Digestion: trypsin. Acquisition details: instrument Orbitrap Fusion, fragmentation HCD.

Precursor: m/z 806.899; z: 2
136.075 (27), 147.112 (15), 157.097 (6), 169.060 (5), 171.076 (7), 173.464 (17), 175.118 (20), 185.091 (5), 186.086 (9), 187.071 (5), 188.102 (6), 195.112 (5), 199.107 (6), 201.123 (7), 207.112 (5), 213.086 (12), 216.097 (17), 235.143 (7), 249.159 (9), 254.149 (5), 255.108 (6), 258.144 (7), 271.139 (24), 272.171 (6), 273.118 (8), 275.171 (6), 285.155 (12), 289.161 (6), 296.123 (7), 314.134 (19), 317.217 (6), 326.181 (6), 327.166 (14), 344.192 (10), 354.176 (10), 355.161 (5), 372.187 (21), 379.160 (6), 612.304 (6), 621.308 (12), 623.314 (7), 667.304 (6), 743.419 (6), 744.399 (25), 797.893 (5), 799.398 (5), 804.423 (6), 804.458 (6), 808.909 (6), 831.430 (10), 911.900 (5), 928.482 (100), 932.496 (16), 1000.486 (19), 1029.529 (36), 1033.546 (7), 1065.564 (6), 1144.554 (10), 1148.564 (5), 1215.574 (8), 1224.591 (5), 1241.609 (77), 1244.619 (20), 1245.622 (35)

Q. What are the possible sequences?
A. VGNTPDTPSPTGTVNR
Confidence in the match: confident

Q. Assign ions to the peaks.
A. [(928.48, "y9"), (1241.61, "y12"), (1029.53, "y10"), (744.40, "y7"), (271.14, "b3"), (372.19, "b4"), (175.12, "y1"), (314.13, "internal TPD"), (216.10, "internal NT"), (621.31, "y12++"), (213.09, "internal PD"), (344.19, "a4"), (354.18, "b4-H2O"), (831.43, "y8"), (1144.55, "y11"), (273.12, "internal GNT"), (201.12, "internal TV"), (296.12, "internal TPD-H2O"), (258.14, "internal GTV"), (289.16, "y2"), (667.30, "b7-H2O"), (188.10, "internal NT-CO"), (612.30, "y12-H2O++"), (255.11, "internal GNT-H2O"), (199.11, "internal TP"), (157.10, "b2"), (355.16, "b4-NH3"), (1224.59, "y12-NH3"), (797.89, "parent-H2O++"), (185.09, "internal PS")]

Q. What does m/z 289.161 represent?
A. That's y2 at m/z 289.161, in other words the last 2 residues (NR), charge 1+.

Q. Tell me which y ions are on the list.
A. y1, y2, y7, y8, y9, y10, y11 and y12.

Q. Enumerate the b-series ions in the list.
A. b2, b3 and b4.

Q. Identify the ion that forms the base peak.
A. It is y9 at m/z 928.482: the last 9 residues (PSPTGTVNR), charge 1+.